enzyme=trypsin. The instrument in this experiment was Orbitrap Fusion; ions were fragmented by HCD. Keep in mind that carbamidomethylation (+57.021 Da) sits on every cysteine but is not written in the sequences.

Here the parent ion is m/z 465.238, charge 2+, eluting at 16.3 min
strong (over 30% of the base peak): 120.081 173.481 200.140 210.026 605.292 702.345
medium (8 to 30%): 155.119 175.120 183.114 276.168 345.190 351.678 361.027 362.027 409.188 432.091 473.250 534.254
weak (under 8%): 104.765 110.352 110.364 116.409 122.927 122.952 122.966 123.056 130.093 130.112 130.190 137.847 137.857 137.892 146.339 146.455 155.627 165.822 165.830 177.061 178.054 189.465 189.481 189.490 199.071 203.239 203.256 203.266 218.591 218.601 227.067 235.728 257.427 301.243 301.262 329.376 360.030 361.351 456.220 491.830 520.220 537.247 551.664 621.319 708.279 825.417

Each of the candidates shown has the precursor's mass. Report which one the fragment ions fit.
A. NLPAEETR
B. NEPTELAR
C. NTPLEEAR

Candidate A, NLPAEETR.

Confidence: almost certain, 98%
Annotation: y(1) 175.12, a(2) 200.14, y(2) 276.17, y(6)^2 351.68, y(4) 534.25, y(5) 605.29, y(6) 702.35